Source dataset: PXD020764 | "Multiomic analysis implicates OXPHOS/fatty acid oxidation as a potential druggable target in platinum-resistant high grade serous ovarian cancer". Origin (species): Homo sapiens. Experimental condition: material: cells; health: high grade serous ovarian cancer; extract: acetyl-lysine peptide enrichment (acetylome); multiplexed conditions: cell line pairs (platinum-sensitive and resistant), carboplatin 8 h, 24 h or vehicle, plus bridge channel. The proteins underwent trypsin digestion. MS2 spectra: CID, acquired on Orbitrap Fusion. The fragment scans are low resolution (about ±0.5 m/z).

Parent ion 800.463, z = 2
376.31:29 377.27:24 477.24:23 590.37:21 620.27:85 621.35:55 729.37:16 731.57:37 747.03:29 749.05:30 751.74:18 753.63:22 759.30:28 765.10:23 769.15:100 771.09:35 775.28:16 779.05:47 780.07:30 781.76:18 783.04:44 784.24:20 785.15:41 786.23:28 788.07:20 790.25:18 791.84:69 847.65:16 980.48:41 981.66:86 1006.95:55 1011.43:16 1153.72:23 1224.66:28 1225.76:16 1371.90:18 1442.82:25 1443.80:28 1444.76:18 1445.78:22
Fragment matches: [(376.31, "y1"), (590.37, "y3"), (753.63, "y4"), (980.48, "y6"), (620.27, "b4"), (790.25, "b5"), (847.65, "b6"), (1224.66, "b9"), (477.24, "y2 or a3"), (791.84, "parent-H2O^2"), (1225.76, "b9 iso1")]
Interpretation: [+229.1629]-FAGDK[+42.0106]GYLTK[+229.1629]
Confidence: 99%
PTMs: a TMT 6/10/11-plex tag on the N-terminus, acetylation on K5 and a TMT 6/10/11-plex tag on K10
Calculated mass: 1598.9074 Da
Share of listed intensity explained: 28%
Cleavages seen: 5 of 9
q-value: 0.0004
From protein: Protein S100-A10 (S100A10, P60903)
Location: 19-28
Taxon: Homo sapiens
Measured neutral mass: 1598.911 Da
Order not fixed by the main ion series: F1-D4, L8-T9